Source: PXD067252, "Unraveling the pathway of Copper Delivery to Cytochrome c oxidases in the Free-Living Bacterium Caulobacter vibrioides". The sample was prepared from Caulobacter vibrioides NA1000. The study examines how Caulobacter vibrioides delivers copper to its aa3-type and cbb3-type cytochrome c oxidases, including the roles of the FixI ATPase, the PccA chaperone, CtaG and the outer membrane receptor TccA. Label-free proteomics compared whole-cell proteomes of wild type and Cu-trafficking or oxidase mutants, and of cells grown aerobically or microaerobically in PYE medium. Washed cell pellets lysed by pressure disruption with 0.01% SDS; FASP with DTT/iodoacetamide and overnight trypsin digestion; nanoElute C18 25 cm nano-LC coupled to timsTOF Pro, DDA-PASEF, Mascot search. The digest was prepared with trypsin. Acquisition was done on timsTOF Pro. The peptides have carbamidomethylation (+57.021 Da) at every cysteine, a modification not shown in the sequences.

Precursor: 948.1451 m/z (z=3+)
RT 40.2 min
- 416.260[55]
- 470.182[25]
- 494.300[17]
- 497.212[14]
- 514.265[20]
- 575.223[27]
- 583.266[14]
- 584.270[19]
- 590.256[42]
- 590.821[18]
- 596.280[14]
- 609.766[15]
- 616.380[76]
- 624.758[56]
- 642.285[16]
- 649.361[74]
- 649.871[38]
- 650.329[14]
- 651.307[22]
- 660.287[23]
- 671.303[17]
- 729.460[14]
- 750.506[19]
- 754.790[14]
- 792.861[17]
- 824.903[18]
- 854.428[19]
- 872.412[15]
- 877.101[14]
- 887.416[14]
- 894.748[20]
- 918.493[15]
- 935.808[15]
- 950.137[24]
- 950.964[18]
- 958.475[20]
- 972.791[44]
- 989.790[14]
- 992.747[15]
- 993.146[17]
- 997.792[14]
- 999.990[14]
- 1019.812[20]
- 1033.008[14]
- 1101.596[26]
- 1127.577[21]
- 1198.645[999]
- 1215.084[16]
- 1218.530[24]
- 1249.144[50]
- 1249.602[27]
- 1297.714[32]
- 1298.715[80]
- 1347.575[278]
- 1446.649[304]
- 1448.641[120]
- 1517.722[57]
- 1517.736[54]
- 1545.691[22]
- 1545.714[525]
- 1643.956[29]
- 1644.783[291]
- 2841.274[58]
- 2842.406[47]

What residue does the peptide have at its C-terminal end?
Arginine, R.

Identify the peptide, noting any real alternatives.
{"VVM[Oxidation]DEEDERVEVVVPDEQLSLAIGR": "confident"}

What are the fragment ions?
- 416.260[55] [y(4)]
- 470.182[25] [?]
- 494.300[17] [?]
- 497.212[14] [?]
- 514.265[20] [internal-ERVE]
- 575.223[27] [?]
- 583.266[14] [?]
- 584.270[19] [?]
- 590.256[42] [b(5)]
- 590.821[18] [y(11)-H2O^2]
- 596.280[14] [?]
- 609.766[15] [b(10)^2]
- 616.380[76] [y(6)]
- 624.758[56] [?]
- 642.285[16] [?]
- 649.361[74] [y(12)^2]
- 649.871[38] [?]
- 650.329[14] [?]
- 651.307[22] [?]
- 660.287[23] [?]
- 671.303[17] [?]
- 729.460[14] [y(7)]
- 750.506[19] [?]
- 754.790[14] [?]
- 792.861[17] [?]
- 824.903[18] [?]
- 854.428[19] [?]
- 872.412[15] [?]
- 877.101[14] [?]
- 887.416[14] [?]
- 894.748[20] [?]
- 918.493[15] [?]
- 935.808[15] [?]
- 950.137[24] [?]
- 950.964[18] [?]
- 958.475[20] [?]
- 972.791[44] [?]
- 989.790[14] [?]
- 992.747[15] [?]
- 993.146[17] [?]
- 997.792[14] [?]
- 999.990[14] [?]
- 1019.812[20] [?]
- 1033.008[14] [?]
- 1101.596[26] [y(10)]
- 1127.577[21] [?]
- 1198.645[999] [y(11)]
- 1215.084[16] [?]
- 1218.530[24] [b(10)]
- 1249.144[50] [y(22)^2]
- 1249.602[27] [b(22)^2]
- 1297.714[32] [y(12)]
- 1298.715[80] [?]
- 1347.575[278] [b(11)]
- 1446.649[304] [b(12)]
- 1448.641[120] [?]
- 1517.722[57] [a(13)]
- 1517.736[54] [?]
- 1545.691[22] [?]
- 1545.714[525] [b(13)]
- 1643.956[29] [?]
- 1644.783[291] [b(14)]
- 2841.274[58] [?]
- 2842.406[47] [p]